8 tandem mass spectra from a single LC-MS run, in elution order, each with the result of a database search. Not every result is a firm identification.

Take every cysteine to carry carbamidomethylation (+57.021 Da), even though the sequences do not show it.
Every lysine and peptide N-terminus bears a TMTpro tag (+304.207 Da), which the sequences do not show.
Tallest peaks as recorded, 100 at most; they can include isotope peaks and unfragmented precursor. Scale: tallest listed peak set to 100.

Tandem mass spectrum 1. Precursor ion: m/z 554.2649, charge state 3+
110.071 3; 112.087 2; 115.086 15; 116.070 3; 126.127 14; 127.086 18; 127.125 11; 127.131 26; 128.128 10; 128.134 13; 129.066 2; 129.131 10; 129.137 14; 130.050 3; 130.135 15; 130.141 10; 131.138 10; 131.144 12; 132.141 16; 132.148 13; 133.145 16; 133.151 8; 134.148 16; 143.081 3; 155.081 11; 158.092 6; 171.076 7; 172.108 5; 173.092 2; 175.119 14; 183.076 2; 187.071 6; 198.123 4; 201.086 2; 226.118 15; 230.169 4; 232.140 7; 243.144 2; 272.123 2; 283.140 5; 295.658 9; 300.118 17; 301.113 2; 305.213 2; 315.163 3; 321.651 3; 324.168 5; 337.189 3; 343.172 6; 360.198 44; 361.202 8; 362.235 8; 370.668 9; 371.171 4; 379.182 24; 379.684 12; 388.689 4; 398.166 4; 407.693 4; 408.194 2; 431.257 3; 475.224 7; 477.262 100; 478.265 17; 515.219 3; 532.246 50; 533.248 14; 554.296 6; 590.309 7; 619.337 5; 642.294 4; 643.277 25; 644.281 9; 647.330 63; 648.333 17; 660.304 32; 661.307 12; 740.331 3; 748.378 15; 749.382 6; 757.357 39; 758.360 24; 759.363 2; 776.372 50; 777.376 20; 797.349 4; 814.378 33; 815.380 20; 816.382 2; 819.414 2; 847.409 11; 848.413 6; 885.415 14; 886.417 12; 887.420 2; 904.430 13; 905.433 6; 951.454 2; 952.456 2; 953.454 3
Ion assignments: 175.119 -> y(1); 232.140 -> y(2); 360.198 -> y(3); 475.224 -> y(4); 532.246 -> y(5); 660.304 -> y(6); 757.357 -> y(7); 379.182 -> y(7)(2+); 814.378 -> y(8); 407.693 -> y(8)(2+); 885.415 -> y(9); 362.235 -> b(1); 477.262 -> b(2); 590.309 -> b(3); 647.330 -> b(4); 776.372 -> b(5); 847.409 -> b(6); 904.430 -> b(7); 158.092 -> y(1)-NH3; 343.172 -> y(3)-NH3; 515.219 -> y(5)-NH3; 642.294 -> y(6)-H2O; 643.277 -> y(6)-NH3; 321.651 -> y(6)-H2O(2+); 740.331 -> y(7)-NH3; 370.668 -> y(7)-NH3(2+); 797.349 -> y(8)-NH3; 619.337 -> a(4); 748.378 -> a(5); 819.414 -> a(6); 127.086 -> int GP-CO; 129.066 -> int AG; 143.081 -> int P(ox)G-CO; 155.081 -> int GP; 171.076 -> int P(ox)G; 173.092 -> int EA-CO; 183.076 -> int EA-H2O; 187.071 -> int GE; 198.123 -> int PQ-CO; 201.086 -> int EA; 226.118 -> int PQ; 283.140 -> int GPQ; 300.118 -> int P(ox)GE; 301.113 -> int QGD; 398.166 -> int PQGD; 112.087 -> R-NH3 immonium; 305.213 -> tag ion; 126.127 -> tag reporter; 127.125 -> tag reporter; 127.131 -> tag reporter; 128.128 -> tag reporter; 128.134 -> tag reporter; 129.131 -> tag reporter; 129.137 -> tag reporter; 130.135 -> tag reporter; 130.141 -> tag reporter; 131.138 -> tag reporter; 131.144 -> tag reporter; 132.141 -> tag reporter; 132.148 -> tag reporter; 133.145 -> tag reporter; 133.151 -> tag reporter; 134.148 -> tag reporter; 361.202 -> y(3) isotope; 371.171 -> y(7)-NH3(2+) isotope; 379.684 -> y(7)(2+) isotope; 408.194 -> y(8)(2+) isotope; 478.265 -> b(2) isotope; 533.248 -> y(5) isotope; 644.281 -> y(6)-NH3 isotope; 648.333 -> b(4) isotope; 661.307 -> y(6) isotope; 749.382 -> a(5) isotope; 758.360 -> y(7) isotope; 759.363 -> y(7) 2nd isotope; 777.376 -> b(5) isotope; 815.380 -> y(8) isotope; 816.382 -> y(8) 2nd isotope; 848.413 -> b(6) isotope; 886.417 -> y(9) isotope; 887.420 -> y(9) 2nd isotope; 905.433 -> b(7) isotope
Top hit: GDP(ox)GEAGPQGDQGR, good
Elemental formula: C60[13C]7H106N20[15N]2O27

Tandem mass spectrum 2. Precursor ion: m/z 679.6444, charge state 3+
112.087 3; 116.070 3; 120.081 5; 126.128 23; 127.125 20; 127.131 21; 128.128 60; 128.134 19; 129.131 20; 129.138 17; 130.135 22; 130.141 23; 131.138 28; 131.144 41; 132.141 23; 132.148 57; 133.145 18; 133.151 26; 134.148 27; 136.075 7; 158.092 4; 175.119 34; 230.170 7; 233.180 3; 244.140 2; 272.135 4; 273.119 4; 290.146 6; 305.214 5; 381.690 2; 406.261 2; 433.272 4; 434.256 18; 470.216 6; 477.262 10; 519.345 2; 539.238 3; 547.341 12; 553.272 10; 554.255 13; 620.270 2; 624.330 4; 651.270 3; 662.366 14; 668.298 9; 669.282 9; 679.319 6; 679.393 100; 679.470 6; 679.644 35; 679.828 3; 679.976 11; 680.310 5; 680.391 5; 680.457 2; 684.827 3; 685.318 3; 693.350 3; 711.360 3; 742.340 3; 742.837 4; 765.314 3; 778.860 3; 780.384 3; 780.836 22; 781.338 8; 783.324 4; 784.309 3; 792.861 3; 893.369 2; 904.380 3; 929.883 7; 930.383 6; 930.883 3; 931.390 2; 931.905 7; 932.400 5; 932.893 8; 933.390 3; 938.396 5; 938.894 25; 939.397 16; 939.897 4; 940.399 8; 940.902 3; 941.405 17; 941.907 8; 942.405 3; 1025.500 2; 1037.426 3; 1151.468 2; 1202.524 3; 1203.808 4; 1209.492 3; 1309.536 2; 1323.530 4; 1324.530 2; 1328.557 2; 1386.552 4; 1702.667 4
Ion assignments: 175.119 -> y(1); 290.146 -> y(2); 554.255 -> y(4); 668.298 -> y(5); 783.324 -> y(6); 470.216 -> y(7)(2+); 620.270 -> y(10)(2+); 780.836 -> y(13)(2+); 477.262 -> b(2); 624.330 -> b(3); 711.360 -> b(4); 685.318 -> b(10)(2+); 742.340 -> b(11)(2+); 792.861 -> b(12)(2+); 931.905 -> b(14)(2+); 158.092 -> y(1)-NH3; 272.135 -> y(2)-H2O; 273.119 -> y(2)-NH3; 651.270 -> y(5)-NH3; 765.314 -> y(6)-H2O; 1037.426 -> y(8)-NH3; 1151.468 -> y(9)-NH3; 1309.536 -> y(11)-NH3; 693.350 -> b(4)-H2O; 780.384 -> b(5)-H2O; 679.644 -> prec(3+); 112.087 -> R-NH3 immonium; 120.081 -> F immonium; 136.075 -> Y immonium; 305.214 -> tag ion; 126.128 -> tag reporter; 127.125 -> tag reporter; 127.131 -> tag reporter; 128.128 -> tag reporter; 128.134 -> tag reporter; 129.131 -> tag reporter; 129.138 -> tag reporter; 130.135 -> tag reporter; 130.141 -> tag reporter; 131.138 -> tag reporter; 131.144 -> tag reporter; 132.141 -> tag reporter; 132.148 -> tag reporter; 133.145 -> tag reporter; 133.151 -> tag reporter; 134.148 -> tag reporter; 679.976 -> prec(3+) isotope; 680.310 -> prec(3+) 2nd isotope; 742.837 -> b(11)(2+) isotope; 781.338 -> y(13)(2+) isotope; 932.400 -> b(14)(2+) isotope; 932.893 -> b(14)(2+) 2nd isotope; 933.390 -> b(14)(2+) 3rd isotope
Top hit: GDFSSANN(deam)RDNTYN(deam)R, good; or GDFSSANNRDN(deam)TYN(deam)R, speculative
Elemental formula: C77[13C]7H126N24[15N]2O33

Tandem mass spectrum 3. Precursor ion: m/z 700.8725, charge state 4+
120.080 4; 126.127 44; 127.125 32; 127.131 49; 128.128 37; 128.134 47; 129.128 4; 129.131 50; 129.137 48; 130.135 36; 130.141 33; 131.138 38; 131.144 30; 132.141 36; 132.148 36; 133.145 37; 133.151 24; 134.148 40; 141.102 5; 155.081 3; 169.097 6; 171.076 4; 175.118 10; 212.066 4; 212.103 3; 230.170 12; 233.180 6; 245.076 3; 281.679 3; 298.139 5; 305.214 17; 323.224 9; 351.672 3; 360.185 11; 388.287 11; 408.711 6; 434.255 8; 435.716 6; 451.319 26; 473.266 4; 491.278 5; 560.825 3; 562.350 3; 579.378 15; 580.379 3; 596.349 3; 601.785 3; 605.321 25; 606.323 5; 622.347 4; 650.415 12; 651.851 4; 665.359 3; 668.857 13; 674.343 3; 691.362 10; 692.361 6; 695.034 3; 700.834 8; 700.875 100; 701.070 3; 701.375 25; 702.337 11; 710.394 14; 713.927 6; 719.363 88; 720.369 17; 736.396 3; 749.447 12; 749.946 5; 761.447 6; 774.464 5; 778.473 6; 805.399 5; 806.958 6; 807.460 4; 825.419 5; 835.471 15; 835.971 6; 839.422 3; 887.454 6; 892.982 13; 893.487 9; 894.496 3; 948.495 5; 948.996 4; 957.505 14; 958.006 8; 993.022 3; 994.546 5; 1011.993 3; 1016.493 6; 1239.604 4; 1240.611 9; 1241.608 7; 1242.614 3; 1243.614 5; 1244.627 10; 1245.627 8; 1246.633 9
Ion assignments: 451.319 -> y(1); 579.378 -> y(2); 650.415 -> y(3); 778.473 -> y(4); 994.546 -> y(6); 713.927 -> y(7)(2+); 749.447 -> y(8)(2+); 806.958 -> y(9)(2+); 835.471 -> y(10)(2+); 892.982 -> y(11)(2+); 957.505 -> y(12)(2+); 993.022 -> y(13)(2+); 434.255 -> b(1); 491.278 -> b(2); 605.321 -> b(3); 719.363 -> b(4); 887.454 -> b(6); 1016.493 -> b(7); 1011.993 -> b(14)(2+); 562.350 -> y(2)-NH3; 281.679 -> y(2)-NH3(2+); 761.447 -> y(4)-NH3; 948.495 -> y(12)-H2O(2+); 473.266 -> b(2)-H2O; 141.102 -> int PA-CO; 169.097 -> int PA; 212.103 -> int NP; 245.076 -> int EN(deam); 298.139 -> int PAE; 305.214 -> tag ion; 126.127 -> tag reporter; 127.125 -> tag reporter; 127.131 -> tag reporter; 128.128 -> tag reporter; 128.134 -> tag reporter; 129.128 -> tag reporter; 129.131 -> tag reporter; 129.137 -> tag reporter; 130.135 -> tag reporter; 130.141 -> tag reporter; 131.138 -> tag reporter; 131.144 -> tag reporter; 132.141 -> tag reporter; 132.148 -> tag reporter; 133.145 -> tag reporter; 133.151 -> tag reporter; 134.148 -> tag reporter; 580.379 -> y(2) isotope; 606.323 -> b(3) isotope; 720.369 -> b(4) isotope; 749.946 -> y(8)(2+) isotope; 807.460 -> y(9)(2+) isotope; 835.971 -> y(10)(2+) isotope; 893.487 -> y(11)(2+) isotope; 948.996 -> y(12)-H2O(2+) isotope; 958.006 -> y(12)(2+) isotope
Top hit: EGNNPAEN(deam)GDAKTDQAQK, fair; or EGNNPAENGDAKTDQAQK isolated at M+1, speculative

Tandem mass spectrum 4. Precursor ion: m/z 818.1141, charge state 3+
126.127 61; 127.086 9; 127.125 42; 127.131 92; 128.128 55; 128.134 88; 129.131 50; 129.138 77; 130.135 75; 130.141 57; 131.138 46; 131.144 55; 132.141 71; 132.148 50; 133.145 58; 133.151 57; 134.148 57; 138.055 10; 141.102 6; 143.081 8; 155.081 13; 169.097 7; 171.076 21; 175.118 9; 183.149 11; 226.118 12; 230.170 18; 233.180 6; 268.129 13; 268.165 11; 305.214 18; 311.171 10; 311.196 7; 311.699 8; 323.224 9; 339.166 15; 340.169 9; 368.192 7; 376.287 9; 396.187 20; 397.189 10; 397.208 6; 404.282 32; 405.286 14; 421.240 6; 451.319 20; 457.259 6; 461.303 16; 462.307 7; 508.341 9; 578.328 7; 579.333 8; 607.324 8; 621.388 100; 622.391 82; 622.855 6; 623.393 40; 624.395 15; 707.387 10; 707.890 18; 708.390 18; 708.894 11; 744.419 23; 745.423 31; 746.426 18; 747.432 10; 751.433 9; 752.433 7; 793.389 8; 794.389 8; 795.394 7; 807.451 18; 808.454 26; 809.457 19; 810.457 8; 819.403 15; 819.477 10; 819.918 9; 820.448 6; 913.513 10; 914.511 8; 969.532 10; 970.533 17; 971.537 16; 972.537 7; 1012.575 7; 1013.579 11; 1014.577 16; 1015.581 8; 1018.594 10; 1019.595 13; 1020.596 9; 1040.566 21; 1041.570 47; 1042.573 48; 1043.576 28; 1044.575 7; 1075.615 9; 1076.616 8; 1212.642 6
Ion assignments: 451.319 -> y(1); 508.341 -> y(2); 621.388 -> y(3); 311.196 -> y(3)(2+); 807.451 -> y(5); 404.282 -> b(1); 461.303 -> b(2); 744.419 -> b(5); 969.532 -> b(8); 1040.566 -> b(9); 376.287 -> a(1); 1012.575 -> a(9); 226.118 -> int GPA; 268.129 -> int P(ox)GP; 268.165 -> int GPL; 339.166 -> int P(ox)GPA; 396.187 -> int P(ox)GPAG; 397.208 -> int PLGE; 305.214 -> tag ion; 126.127 -> tag reporter; 127.125 -> tag reporter; 127.131 -> tag reporter; 128.128 -> tag reporter; 128.134 -> tag reporter; 129.131 -> tag reporter; 129.138 -> tag reporter; 130.135 -> tag reporter; 130.141 -> tag reporter; 131.138 -> tag reporter; 131.144 -> tag reporter; 132.141 -> tag reporter; 132.148 -> tag reporter; 133.145 -> tag reporter; 133.151 -> tag reporter; 134.148 -> tag reporter; 397.189 -> int P(ox)GPAG isotope; 405.286 -> b(1) isotope; 462.307 -> b(2) isotope; 622.391 -> y(3) isotope; 623.393 -> y(3) 2nd isotope; 624.395 -> y(3) 3rd isotope
Top hit: VGP(ox)P(ox)GPAGAP(ox)GPAGPLGEP(ox)GK, fair

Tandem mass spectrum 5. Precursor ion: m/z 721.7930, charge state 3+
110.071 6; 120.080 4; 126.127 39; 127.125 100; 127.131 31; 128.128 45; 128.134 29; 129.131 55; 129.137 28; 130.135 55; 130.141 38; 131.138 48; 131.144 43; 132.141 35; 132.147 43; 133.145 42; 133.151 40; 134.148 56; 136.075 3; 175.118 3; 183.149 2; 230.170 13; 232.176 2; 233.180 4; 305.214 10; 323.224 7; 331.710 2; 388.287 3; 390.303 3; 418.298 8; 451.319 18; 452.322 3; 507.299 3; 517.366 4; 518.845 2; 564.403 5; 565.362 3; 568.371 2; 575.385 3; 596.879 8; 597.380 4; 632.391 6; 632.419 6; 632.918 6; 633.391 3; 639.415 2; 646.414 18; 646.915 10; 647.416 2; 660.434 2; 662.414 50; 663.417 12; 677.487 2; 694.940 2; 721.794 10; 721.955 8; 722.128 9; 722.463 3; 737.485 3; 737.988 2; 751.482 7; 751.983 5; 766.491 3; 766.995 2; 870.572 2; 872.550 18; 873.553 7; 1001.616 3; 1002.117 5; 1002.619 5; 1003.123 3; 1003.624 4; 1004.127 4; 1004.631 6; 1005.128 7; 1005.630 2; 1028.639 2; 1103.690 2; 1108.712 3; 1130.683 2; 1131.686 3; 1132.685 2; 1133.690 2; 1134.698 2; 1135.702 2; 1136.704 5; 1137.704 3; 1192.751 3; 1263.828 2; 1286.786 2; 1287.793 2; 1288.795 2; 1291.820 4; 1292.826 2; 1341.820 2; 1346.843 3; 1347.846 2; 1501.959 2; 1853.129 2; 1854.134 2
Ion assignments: -
Top hit: unknown

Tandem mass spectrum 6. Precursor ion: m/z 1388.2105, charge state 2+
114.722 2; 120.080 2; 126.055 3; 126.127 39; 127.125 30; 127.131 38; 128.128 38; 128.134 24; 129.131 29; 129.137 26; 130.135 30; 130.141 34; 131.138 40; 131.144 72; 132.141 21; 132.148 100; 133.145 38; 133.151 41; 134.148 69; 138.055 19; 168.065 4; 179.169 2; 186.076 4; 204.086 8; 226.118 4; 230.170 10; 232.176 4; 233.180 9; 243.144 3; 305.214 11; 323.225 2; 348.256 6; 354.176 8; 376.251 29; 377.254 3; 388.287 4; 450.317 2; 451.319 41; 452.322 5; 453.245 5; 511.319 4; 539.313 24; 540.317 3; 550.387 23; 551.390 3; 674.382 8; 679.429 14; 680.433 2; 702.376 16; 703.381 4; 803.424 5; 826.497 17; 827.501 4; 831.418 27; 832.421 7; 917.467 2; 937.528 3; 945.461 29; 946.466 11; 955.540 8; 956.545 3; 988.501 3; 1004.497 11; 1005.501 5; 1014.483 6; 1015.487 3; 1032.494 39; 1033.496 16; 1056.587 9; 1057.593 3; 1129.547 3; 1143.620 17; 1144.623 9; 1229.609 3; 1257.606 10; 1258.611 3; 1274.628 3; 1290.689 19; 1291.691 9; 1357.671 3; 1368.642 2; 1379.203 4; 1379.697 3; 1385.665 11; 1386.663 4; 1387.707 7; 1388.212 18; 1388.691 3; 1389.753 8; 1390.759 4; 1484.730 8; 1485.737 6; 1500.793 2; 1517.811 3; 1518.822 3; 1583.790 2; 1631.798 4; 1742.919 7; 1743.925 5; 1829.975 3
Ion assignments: 451.319 -> y(1); 550.387 -> y(2); 679.429 -> y(3); 826.497 -> y(4); 955.540 -> y(5); 1056.587 -> y(6); 1143.620 -> y(7); 1290.689 -> y(8); 1517.811 -> y(10); 1742.919 -> y(12); 376.251 -> b(1); 539.313 -> b(2); 702.376 -> b(3); 831.418 -> b(4); 945.461 -> b(5); 1032.494 -> b(6); 1129.547 -> b(7); 1257.606 -> b(8); 1385.665 -> b(9); 1484.730 -> b(10); 1631.798 -> b(11); 937.528 -> y(5)-H2O; 1500.793 -> y(10)-NH3; 1014.483 -> b(6)-H2O; 1368.642 -> b(9)-NH3; 348.256 -> a(1); 511.319 -> a(2); 674.382 -> a(3); 803.424 -> a(4); 917.467 -> a(5); 1004.497 -> a(6); 1229.609 -> a(8); 1357.671 -> a(9); 1379.203 -> prec-NH3(2+); 1387.707 -> prec(2+); 226.118 -> int PQ; 354.176 -> int PQQ; 453.245 -> int PQQV; 120.080 -> F immonium; 305.214 -> tag ion; 126.127 -> tag reporter; 127.125 -> tag reporter; 127.131 -> tag reporter; 128.128 -> tag reporter; 128.134 -> tag reporter; 129.131 -> tag reporter; 129.137 -> tag reporter; 130.135 -> tag reporter; 130.141 -> tag reporter; 131.138 -> tag reporter; 131.144 -> tag reporter; 132.141 -> tag reporter; 132.148 -> tag reporter; 133.145 -> tag reporter; 133.151 -> tag reporter; 134.148 -> tag reporter; 377.254 -> b(1) isotope; 452.322 -> y(1) isotope; 540.317 -> b(2) isotope; 551.390 -> y(2) isotope; 680.433 -> y(3) isotope; 703.381 -> b(3) isotope; 827.501 -> y(4) isotope; 832.421 -> b(4) isotope; 946.466 -> b(5) isotope; 956.545 -> y(5) isotope; 1005.501 -> a(6) isotope; 1015.487 -> b(6)-H2O isotope; 1033.496 -> b(6) isotope; 1057.593 -> y(6) isotope; 1144.623 -> y(7) isotope; 1258.611 -> b(8) isotope; 1291.691 -> y(8) isotope; 1379.697 -> prec-NH3(2+) isotope; 1386.663 -> b(9) isotope; 1388.212 -> prec(2+) isotope; 1485.737 -> b(10) isotope; 1518.822 -> y(10) isotope; 1743.925 -> y(12) isotope
Top hit: AYYENSPQQVFSTEFEVK isolated at M+1, firm
Elemental formula: C115[13C]14H190N24[15N]4O39

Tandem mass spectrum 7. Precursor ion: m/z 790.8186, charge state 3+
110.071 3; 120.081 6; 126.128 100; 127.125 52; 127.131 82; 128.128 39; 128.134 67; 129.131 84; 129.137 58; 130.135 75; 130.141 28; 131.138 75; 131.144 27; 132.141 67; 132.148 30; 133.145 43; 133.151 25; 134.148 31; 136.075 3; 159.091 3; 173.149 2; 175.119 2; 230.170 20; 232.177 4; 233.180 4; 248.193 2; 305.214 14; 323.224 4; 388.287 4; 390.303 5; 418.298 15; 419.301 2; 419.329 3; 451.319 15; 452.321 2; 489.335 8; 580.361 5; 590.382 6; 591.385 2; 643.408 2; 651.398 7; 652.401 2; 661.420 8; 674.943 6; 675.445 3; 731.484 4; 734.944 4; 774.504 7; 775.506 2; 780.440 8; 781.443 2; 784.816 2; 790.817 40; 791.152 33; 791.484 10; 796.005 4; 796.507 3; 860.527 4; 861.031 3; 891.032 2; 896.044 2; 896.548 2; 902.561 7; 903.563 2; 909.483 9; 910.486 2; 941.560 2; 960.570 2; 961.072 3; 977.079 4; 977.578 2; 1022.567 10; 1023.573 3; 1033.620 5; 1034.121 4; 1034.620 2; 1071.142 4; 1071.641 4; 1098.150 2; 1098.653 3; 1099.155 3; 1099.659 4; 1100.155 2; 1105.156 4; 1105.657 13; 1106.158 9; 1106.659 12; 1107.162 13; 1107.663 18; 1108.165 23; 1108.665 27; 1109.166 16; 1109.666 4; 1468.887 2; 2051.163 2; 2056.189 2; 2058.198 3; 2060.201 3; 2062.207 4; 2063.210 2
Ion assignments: -
Top hit: no confident match

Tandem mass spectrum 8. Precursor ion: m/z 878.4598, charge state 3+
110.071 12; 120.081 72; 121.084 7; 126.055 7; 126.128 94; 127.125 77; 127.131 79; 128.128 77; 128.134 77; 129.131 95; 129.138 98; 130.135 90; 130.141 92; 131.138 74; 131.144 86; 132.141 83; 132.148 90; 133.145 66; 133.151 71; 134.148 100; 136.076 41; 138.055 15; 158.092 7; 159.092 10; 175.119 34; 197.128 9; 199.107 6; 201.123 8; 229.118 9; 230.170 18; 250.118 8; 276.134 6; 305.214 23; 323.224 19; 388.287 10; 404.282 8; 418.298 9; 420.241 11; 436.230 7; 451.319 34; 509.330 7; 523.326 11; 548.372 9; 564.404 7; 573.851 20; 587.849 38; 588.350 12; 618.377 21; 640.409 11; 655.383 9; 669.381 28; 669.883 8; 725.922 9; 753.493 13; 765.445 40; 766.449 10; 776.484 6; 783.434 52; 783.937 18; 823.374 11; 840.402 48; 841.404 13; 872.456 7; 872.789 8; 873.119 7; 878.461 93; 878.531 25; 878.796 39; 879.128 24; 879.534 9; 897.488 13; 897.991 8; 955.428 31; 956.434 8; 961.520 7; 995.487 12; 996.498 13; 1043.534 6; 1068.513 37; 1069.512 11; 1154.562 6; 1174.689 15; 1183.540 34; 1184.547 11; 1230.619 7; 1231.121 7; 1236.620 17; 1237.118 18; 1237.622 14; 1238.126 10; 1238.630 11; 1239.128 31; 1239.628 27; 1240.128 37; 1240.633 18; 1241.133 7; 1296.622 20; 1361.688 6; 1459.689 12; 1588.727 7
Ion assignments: 175.119 -> y(1); 436.230 -> y(3); 840.402 -> y(6); 955.428 -> y(7); 1068.513 -> y(8); 1183.540 -> y(9); 1296.622 -> y(10); 1459.689 -> y(11); 1588.727 -> y(12); 523.326 -> b(6)(2+); 1174.689 -> b(7); 587.849 -> b(7)(2+); 669.381 -> b(8)(2+); 725.922 -> b(9)(2+); 783.434 -> b(10)(2+); 897.488 -> b(12)(2+); 961.520 -> b(13)(2+); 158.092 -> y(1)-NH3; 823.374 -> y(6)-NH3; 640.409 -> b(3)-NH3; 753.493 -> b(4)-NH3; 872.456 -> prec-H2O(3+); 878.461 -> prec(3+); 197.128 -> int PV; 201.123 -> int LD-CO; 229.118 -> int LD; 276.134 -> int FQ; 120.081 -> F immonium; 136.076 -> Y immonium; 305.214 -> tag ion; 126.128 -> tag reporter; 127.125 -> tag reporter; 127.131 -> tag reporter; 128.128 -> tag reporter; 128.134 -> tag reporter; 129.131 -> tag reporter; 129.138 -> tag reporter; 130.135 -> tag reporter; 130.141 -> tag reporter; 131.138 -> tag reporter; 131.144 -> tag reporter; 132.141 -> tag reporter; 132.148 -> tag reporter; 133.145 -> tag reporter; 133.151 -> tag reporter; 134.148 -> tag reporter; 121.084 -> F immonium isotope; 588.350 -> b(7)(2+) isotope; 669.883 -> b(8)(2+) isotope; 783.937 -> b(10)(2+) isotope; 841.404 -> y(6) isotope; 872.789 -> prec-H2O(3+) isotope; 873.119 -> prec-H2O(3+) 2nd isotope; 878.796 -> prec(3+) isotope; 879.128 -> prec(3+) 2nd isotope; 897.991 -> b(12)(2+) isotope; 956.434 -> y(7) isotope; 1069.512 -> y(8) isotope; 1184.547 -> y(9) isotope
Top hit: RPVLFQEYLDIDQM(diox)IFNR, good
Elemental formula: C113[13C]7H186N28[15N]2O34S

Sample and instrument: Sampled organism(s): Homo sapiens. Digestion of the proteins employed trypsin. MS instrument: Orbitrap Exploris 480 | fragmentation: HCD.